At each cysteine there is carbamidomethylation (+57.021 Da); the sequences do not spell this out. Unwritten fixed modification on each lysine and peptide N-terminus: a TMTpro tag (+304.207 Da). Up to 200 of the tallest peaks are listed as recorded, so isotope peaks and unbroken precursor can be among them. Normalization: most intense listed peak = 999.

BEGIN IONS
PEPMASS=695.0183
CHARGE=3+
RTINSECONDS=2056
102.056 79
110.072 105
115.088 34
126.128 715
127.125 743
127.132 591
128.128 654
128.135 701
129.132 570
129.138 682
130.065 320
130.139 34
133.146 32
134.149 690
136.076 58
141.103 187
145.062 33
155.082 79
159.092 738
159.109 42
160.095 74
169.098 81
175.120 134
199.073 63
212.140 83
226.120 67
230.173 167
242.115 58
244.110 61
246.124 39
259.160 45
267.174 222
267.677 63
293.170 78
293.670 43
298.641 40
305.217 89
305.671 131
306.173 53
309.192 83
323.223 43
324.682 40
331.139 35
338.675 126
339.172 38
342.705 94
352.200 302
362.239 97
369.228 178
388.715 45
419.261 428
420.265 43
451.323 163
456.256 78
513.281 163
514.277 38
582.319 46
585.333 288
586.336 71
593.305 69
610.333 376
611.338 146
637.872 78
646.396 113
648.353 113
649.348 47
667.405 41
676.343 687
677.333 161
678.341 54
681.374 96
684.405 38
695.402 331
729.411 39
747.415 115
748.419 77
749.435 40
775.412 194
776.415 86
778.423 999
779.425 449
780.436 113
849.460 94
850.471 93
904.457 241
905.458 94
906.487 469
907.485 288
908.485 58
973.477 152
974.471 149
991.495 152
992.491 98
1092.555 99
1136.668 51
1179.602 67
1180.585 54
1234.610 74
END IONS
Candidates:
1. GGPCVESWGAPAPGSPPR | 99%
PTMs: only the fixed ones
Elemental formula: C85[13C]7H140N24[15N]2O27S
Error: +2.6 ppm
Matched intensity: 79%
Bond coverage: 15 of 17
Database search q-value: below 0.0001
From protein: Calcium/calmodulin-dependent protein kinase kinase 2 (Camkk2, Q8C078)
Position in protein: 558-575
Taxon: Mus musculus
Neutral mass: 2082.033 Da
Peak assignments: 102.056 (E immonium) | 126.128 (tag reporter) | 127.125 (tag reporter) | 127.132 (tag reporter) | 128.128 (tag reporter) | 128.135 (tag reporter) | 129.132 (tag reporter) | 129.138 (tag reporter) | 130.139 (tag reporter) | 133.146 (tag reporter) | 134.149 (tag reporter) | 141.103 (internal AP-CO) | 145.062 (internal GS) | 155.082 (internal GP) | 159.092 (W immonium) | 160.095 (W immonium isotope) | 169.098 (internal AP) | 175.120 (y1) | 226.120 (internal GAP) | 242.115 (internal PGS) | 244.110 (internal WG) | 305.217 (cleaved tag) | 305.671 (y6++) | 306.173 (y6++ isotope) | 331.139 (internal SWG) | 352.200 (y3-NH3) | 362.239 (b1) | 369.228 (y3) | 419.261 (b2) | 420.265 (b2 isotope) | 456.256 (y4) | 513.281 (y5) | 593.305 (y6-NH3) | 610.333 (y6) | 611.338 (y6 isotope) | 648.353 (a4) | 676.343 (b4) | 681.374 (y7) | 747.415 (a5) | 748.419 (a5 isotope) | 775.412 (b5) | 776.415 (b5 isotope) | 778.423 (y8) | 779.425 (y8 isotope) | 849.460 (y9) | 850.471 (y9 isotope) | 904.457 (b6) | 905.458 (b6 isotope) | 906.487 (y10) | 907.485 (y10 isotope) | 908.485 (y10 2nd isotope) | 973.477 (b7-H2O) | 991.495 (b7) | 992.491 (b7 isotope) | 1092.555 (y11) | 1179.602 (y12) | 1234.610 (b9)

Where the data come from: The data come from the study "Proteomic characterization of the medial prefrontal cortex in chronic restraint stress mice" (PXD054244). organism=Mus musculus. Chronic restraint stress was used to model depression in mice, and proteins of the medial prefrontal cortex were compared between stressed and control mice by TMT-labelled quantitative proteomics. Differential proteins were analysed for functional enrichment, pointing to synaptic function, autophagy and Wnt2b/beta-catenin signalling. Conditions of this sample: material: medial prefrontal cortex. Proteolysis was carried out with trypsin. Note that the instrument was Orbitrap Fusion Lumos.